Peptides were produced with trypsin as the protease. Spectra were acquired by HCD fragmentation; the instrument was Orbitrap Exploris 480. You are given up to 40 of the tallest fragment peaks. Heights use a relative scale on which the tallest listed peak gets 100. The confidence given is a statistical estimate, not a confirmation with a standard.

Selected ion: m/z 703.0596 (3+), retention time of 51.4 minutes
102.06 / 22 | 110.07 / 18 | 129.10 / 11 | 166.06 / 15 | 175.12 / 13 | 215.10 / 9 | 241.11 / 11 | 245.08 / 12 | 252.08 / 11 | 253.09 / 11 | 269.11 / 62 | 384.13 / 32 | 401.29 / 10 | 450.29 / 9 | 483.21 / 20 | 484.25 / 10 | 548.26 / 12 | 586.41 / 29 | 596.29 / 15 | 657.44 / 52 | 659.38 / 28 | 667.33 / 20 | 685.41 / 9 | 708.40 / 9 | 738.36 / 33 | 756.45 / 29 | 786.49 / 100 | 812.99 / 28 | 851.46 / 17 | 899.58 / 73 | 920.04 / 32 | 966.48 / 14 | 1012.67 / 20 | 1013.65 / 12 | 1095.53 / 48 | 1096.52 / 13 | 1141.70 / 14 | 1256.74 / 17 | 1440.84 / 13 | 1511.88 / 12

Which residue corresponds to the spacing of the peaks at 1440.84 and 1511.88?
A residue mass of 71.04, that of alanine (A), matches the observed gap of 71.04.

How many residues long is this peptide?
The peptide has 19 residues.

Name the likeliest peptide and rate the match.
{"MHDVLAALDELLEAGKIIR": "99%"}

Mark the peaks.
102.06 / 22 imm(E) | 110.07 / 18 imm(H) | 129.10 / 11 n/a | 166.06 / 15 n/a | 175.12 / 13 y1 | 215.10 / 9 DV internal | 241.11 / 11 a2 | 245.08 / 12 DE internal | 252.08 / 11 n/a | 253.09 / 11 HD internal | 269.11 / 62 b2 | 384.13 / 32 b3 | 401.29 / 10 y3 | 450.29 / 9 y8^2 | 483.21 / 20 b4 | 484.25 / 10 n/a | 548.26 / 12 b10^2 | 586.41 / 29 y5 | 596.29 / 15 b5 | 657.44 / 52 y6 | 659.38 / 28 y18^3 | 667.33 / 20 b6 | 685.41 / 9 y12^2 | 708.40 / 9 n/a | 738.36 / 33 b7 | 756.45 / 29 y14^2 | 786.49 / 100 y7 | 812.99 / 28 y15^2 | 851.46 / 17 b8 | 899.58 / 73 y8 | 920.04 / 32 y17^2 | 966.48 / 14 b9 | 1012.67 / 20 y9 | 1013.65 / 12 n/a | 1095.53 / 48 b10 | 1096.52 / 13 n/a | 1141.70 / 14 y10 | 1256.74 / 17 y11 | 1440.84 / 13 y13 | 1511.88 / 12 y14